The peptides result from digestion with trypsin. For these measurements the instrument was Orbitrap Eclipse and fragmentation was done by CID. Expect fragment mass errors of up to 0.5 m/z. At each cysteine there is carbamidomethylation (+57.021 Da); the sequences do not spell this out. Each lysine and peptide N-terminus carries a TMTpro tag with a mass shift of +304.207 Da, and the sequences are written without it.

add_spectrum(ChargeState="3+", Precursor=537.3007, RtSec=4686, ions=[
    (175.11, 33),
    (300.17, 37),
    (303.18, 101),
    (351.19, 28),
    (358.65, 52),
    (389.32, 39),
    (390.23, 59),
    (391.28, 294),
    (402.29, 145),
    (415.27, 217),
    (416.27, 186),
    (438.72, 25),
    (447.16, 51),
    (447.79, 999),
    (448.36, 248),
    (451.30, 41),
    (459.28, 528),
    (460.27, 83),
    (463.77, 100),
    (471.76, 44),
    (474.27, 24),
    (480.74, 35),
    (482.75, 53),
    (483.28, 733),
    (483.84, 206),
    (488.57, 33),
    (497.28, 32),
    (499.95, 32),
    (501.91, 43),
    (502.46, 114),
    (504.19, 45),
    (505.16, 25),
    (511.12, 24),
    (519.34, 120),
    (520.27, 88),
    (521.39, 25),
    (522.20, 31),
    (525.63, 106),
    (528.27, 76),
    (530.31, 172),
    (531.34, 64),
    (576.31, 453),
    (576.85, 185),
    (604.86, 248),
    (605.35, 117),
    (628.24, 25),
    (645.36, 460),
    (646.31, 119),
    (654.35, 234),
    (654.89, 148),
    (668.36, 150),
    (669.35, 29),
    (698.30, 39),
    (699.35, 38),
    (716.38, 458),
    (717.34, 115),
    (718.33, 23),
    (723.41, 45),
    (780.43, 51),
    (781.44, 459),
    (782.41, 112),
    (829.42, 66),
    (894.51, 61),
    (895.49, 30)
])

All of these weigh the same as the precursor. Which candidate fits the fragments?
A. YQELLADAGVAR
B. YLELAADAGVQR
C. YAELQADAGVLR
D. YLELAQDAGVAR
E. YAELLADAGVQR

Choice E (YAELLADAGVQR). Tally of matched b and y ions: 2 for A, 9 for B, 7 for C, 5 for D and 14 for E.

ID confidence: 0.99
Ion assignments:
  175.11 y1
  303.18 y2
  358.65 y7++
  391.28 b4++
  402.29 y3
  415.27 y8++
  447.79 b5++
  459.28 y4
  460.27 y4 iso1
  471.76 y9++
  483.28 b6++
  530.31 y5
  531.34 y5 iso1
  576.31 b8++
  604.86 b9++
  645.36 y6
  646.31 y6 iso1
  654.35 b10++
  668.36 b3
  669.35 b3 iso1
  716.38 y7
  717.34 y7 iso1
  781.44 b4
  782.41 b4 iso1
  829.42 y8
  894.51 b5
  895.49 b5 iso1